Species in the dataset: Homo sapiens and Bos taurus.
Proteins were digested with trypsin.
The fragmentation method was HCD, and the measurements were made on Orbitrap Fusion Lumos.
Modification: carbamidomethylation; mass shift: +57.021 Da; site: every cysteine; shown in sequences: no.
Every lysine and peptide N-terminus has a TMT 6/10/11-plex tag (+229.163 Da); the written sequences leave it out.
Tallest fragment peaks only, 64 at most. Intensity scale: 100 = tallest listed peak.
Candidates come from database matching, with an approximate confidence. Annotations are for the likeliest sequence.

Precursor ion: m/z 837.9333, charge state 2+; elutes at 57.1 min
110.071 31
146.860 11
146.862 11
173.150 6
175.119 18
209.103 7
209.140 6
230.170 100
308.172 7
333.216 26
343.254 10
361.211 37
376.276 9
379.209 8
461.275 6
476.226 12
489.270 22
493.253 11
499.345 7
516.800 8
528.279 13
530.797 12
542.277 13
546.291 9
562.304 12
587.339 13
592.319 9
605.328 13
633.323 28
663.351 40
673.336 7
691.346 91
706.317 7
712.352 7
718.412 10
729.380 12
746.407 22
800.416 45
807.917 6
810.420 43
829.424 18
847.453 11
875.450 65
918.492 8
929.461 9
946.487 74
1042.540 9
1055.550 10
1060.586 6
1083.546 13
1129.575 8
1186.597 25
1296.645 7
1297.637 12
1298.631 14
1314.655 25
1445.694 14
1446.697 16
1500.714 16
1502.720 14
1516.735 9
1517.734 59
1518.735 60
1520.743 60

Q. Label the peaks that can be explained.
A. {"intact tag": 230.17, "b7": 946.49, "b6": 875.45, "y7": 800.42, "b1": 361.21, "imm. H": 110.07, "b4": 633.32, "a1": 333.22, "y11": 1186.60, "y12": 1314.66, "b5": 746.41, "b2": 489.27, "y1": 175.12, "parent-NH3++": 829.42, "y12-NH3 isotope": 1298.63, "b3-H2O": 528.28, "b8": 1083.55, "b8++": 542.28, "a4": 605.33, "y4-NH3": 476.23, "y12-NH3": 1297.64, "y6": 729.38, "a6": 847.45, "y4": 493.25, "a8": 1055.55, "a5": 718.41, "b3": 546.29, "y8": 929.46, "y5": 592.32, "y9": 1042.54, "a7": 918.49, "y3": 379.21, "y10": 1129.58, "internal AH": 209.10, "internal AHV": 308.17, "y6-NH3": 712.35, "a2": 461.28}

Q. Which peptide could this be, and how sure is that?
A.
#1 MQGSLEAHVNGFR (confidence 99%)